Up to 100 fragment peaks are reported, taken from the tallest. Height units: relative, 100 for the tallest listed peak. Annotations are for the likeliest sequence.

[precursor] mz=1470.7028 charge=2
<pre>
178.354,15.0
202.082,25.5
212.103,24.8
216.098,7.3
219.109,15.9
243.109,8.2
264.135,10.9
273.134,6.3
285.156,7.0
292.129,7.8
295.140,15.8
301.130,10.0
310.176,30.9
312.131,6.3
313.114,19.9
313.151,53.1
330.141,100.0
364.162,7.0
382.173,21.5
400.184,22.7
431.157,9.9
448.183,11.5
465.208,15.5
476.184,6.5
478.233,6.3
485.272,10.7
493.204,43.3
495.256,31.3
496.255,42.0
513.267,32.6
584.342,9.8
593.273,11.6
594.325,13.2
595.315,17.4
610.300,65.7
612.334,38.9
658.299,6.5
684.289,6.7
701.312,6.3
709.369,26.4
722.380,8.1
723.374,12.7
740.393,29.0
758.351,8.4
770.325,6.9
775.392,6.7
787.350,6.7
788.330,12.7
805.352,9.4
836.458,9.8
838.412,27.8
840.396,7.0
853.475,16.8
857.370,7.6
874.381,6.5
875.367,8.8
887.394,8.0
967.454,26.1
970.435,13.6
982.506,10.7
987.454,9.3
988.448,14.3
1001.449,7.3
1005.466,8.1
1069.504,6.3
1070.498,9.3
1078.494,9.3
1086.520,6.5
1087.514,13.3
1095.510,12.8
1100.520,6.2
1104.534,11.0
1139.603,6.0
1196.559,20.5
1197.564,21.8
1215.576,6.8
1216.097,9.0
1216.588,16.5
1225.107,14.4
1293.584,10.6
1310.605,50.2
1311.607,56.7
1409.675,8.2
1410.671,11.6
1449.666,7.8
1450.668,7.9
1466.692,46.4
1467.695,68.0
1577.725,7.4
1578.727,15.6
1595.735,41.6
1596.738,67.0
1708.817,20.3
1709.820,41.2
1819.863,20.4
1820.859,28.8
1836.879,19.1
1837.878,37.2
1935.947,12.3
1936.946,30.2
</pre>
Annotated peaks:
- b_3, 330.14
- y_12 13C, 1467.70
- y_13 13C, 1596.74
- y_4, 610.30
- y_10 13C, 1311.61
- int PNT, 313.15
- y_10, 1310.61
- y_12, 1466.69
- b_4, 493.20
- y_3, 496.26
- y_13, 1595.74
- y_14 13C, 1709.82
- int PNTSLV, 612.33
- y_15 13C, 1837.88
- int PNTSL, 513.27
- y_2, 310.18
- y_15-NH3 13C, 1820.86
- y_6, 838.41
- y_5, 709.37
- y_7, 967.45
- b_2, 202.08
- int PN, 212.10
- int PNTS, 400.18
- y_9 13C, 1197.56
- y_9, 1196.56
- y_15-NH3, 1819.86
- y_14, 1708.82
- b_3-NH3, 313.11
- y_15, 1836.88
- y_21-NH3++ 13C, 1216.59
- int PNT-H2O, 295.14
- a_4, 465.21
- b_10-NH3, 1087.51
- y_8, 1095.51
- b_7-NH3, 788.33
- y_16, 1935.95
- y_4-NH3, 593.27
- y_11 13C, 1410.67
- b_10, 1104.53
- int QY-CO, 264.14
- y_10-NH3, 1293.58
- int NW, 301.13
- b_7, 805.35
- y_8-NH3, 1078.49
- b_9-H2O, 987.45
- y_21-NH3++, 1216.10
- int NQ, 243.11
- y_11, 1409.68
- b_9, 1005.47
- y_12-NH3 13C, 1450.67
- int QY, 292.13
- y_12-NH3, 1449.67
- y_13-H2O, 1577.73
- int NT, 216.10
- b_11-NH3, 1215.58
- b_10-H2O, 1086.52
- int NW-CO, 273.13
- b_3-H2O, 312.13
Proposed peptide: SNQYPNTSLVQIEGVNTQEEVNWYK
Confidence in the match: 99%
Lower-ranked matches: nothing close
PTMs: none | Calculated mass: 2939.3937 Da | Backbone bonds with an ion: 19 of 24 | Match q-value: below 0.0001 | Order not shown by the fragments: S1-N2, P5-T7, S8-L9, Y24-K25

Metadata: Species of origin: Arabidopsis thaliana. Protease used: trypsin. The spectra come from Orbitrap Fusion Lumos, and fragmentation was by HCD.